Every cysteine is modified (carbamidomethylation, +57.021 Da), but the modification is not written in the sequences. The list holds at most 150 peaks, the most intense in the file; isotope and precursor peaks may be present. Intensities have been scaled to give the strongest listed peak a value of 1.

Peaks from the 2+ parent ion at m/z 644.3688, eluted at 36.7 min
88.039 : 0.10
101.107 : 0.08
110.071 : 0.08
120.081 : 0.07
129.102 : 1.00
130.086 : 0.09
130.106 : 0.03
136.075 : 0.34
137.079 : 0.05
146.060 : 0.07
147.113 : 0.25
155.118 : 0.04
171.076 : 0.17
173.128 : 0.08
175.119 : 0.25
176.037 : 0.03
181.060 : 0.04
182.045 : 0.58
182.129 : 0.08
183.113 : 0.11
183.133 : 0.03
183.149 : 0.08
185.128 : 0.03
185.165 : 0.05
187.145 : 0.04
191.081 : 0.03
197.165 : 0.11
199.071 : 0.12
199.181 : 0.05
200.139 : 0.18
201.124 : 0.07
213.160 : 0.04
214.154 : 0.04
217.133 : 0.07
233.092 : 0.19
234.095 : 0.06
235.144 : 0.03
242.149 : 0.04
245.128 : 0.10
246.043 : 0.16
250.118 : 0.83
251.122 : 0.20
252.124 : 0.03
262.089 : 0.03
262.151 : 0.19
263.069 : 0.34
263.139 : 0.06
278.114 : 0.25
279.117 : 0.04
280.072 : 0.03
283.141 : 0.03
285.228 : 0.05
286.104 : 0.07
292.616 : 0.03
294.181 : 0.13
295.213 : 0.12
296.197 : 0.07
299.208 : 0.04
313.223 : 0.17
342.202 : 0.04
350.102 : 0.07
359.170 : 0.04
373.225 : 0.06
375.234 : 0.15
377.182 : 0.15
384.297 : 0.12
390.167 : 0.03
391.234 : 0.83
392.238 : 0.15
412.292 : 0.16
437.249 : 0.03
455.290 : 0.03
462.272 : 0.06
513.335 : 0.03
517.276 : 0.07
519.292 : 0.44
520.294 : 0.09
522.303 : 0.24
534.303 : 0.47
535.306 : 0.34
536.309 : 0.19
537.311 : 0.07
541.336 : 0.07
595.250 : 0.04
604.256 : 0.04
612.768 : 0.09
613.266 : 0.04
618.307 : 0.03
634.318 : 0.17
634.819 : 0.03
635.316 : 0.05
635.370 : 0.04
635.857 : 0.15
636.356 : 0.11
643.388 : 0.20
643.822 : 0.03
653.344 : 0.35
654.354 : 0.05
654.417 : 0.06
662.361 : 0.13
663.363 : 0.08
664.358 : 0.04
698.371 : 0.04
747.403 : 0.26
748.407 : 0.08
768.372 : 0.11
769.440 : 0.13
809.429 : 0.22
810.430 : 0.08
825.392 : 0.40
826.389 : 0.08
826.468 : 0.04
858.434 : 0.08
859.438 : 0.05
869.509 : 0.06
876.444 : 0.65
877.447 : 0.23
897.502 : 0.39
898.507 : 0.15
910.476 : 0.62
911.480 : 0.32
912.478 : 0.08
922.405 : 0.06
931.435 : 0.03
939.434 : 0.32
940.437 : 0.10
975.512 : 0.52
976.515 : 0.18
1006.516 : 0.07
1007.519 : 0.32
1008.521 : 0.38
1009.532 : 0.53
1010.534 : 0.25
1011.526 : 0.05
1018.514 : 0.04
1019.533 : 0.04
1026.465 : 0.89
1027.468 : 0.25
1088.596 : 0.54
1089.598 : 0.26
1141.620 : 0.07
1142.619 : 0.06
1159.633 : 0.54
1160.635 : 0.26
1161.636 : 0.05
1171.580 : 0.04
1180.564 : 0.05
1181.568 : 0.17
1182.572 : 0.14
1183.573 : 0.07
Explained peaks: 147.113 is y1, 294.181 is y2, 391.234 is y3, 462.272 is y4, 519.292 is y5, 634.318 is y6, 747.403 is y7, 876.444 is y8, 975.512 is y9, 1088.596 is y10, 1159.633 is y11, 200.139 is b2, 313.223 is b3, 412.292 is b4, 541.336 is b5, 654.417 is b6, 769.440 is b7, 826.468 is b8, 897.502 is b9, 1141.620 is b11, 129.102 is y1-18, 130.086 is y1-17, 373.225 is y3-18, 858.434 is y8-18, 182.129 is b2-18, 183.113 is b2-17, 295.213 is b3-18, 296.197 is b3-17, 101.107 is a1, 285.228 is a3, 384.297 is a4, 513.335 is a5, 869.509 is a9, 635.857 is precursor-17^2, 342.202 is int(LVE), 88.039 is immonium D, 120.081 is immonium F, 130.106 is y1-18+i, 183.133 is b2-18+i, 392.238 is y3+i, 520.294 is y5+i, 635.316 is y6+i, 636.356 is precursor-17^2+i, 748.407 is y7+i, 859.438 is y8-18+i, 877.447 is y8+i, 898.507 is b9+i, 976.515 is y9+i, 1089.598 is y10+i, 1142.619 is b11+i, 1160.635 is y11+i, 1161.636 is y11+2i
Putative IDs:
#1 KALVELDGAPFK - 99%
Formula: C60H98N14O17 | Precursor mass error: -0.3 ppm | Matched intensity: 41% | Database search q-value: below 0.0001 | Taxon: Prevotella intermedia | Order taken from the database: none
Probable second peptide in the scan: DM(+15.99)SNGDMFLSR (2+), giving 175.119 is y1, 262.151 is y2, 263.069 is b2, 350.102 is b3, 375.234 is y3, 522.303 is y4, 653.344 is y5, 768.372 is y6, 825.392 is y7, 939.434 is y8, 1026.465 is y9

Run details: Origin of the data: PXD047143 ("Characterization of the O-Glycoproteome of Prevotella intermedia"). Sample organism: Prevotella intermedia ATCC 25611 = DSM 20706. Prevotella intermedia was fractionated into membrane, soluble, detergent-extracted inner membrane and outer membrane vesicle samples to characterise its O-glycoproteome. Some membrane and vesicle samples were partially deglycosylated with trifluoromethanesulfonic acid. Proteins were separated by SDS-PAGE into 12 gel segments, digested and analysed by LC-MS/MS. Experimental condition: strain: ATCC 25611. enzyme=trypsin. For these measurements the instrument was Orbitrap Fusion Lumos.